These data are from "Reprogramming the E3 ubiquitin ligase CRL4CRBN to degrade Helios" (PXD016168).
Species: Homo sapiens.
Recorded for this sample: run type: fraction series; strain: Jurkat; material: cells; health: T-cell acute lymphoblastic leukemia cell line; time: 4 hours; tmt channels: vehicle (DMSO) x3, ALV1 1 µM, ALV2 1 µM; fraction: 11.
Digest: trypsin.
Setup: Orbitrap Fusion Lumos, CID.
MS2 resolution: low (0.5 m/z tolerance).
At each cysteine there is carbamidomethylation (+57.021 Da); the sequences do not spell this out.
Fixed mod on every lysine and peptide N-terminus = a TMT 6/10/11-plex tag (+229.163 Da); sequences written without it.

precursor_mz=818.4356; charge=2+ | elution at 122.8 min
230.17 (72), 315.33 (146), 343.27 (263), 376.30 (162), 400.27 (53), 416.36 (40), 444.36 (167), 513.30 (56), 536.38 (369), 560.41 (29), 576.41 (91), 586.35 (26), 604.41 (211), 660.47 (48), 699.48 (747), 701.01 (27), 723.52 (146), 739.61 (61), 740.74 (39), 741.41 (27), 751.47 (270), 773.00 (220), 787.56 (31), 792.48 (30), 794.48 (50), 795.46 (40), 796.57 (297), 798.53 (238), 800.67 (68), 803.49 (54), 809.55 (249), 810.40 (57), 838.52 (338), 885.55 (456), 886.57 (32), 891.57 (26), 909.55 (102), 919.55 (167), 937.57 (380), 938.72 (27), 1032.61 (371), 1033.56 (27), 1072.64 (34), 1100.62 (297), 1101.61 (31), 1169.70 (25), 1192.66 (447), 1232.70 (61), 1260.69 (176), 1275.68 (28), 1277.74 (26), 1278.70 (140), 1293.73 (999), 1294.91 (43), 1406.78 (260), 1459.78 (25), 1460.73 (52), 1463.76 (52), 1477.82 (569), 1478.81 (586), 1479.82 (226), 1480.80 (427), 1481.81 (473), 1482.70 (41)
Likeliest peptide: LTCFSVYCK - 99%
Molecular formula: C68[13C]8H120N14[15N]2O19S2
Precursor mass error: +0.0 ppm
Intensity explained: 63%
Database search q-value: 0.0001
Species: Homo sapiens
Observed mass: 1634.857 Da
Residues whose order the peaks leave open: none
Marked peaks: a1 (315.33); b1 (343.27); y1 (376.30); a2 (416.36); b2 (444.36); y2 (536.38); a3 (576.41); b3-H2O (586.35); b3 (604.41); y3 (699.48); a4 (723.52); b4 (751.47); y4 (798.53); prec-H2O^2 (809.55); b5 (838.52); y5 (885.55); y5 M+1 (886.57); a6 (909.55); b6-H2O (919.55); b6 (937.57); b6 M+1 (938.72); y6 (1032.61); y6 M+1 (1033.56); a7 (1072.64); b7 (1100.62); b7 M+1 (1101.61); y7 (1192.66); a8 (1232.70); b8 (1260.69); y8-H2O (1275.68); y8 (1293.73); y8 M+1 (1294.91)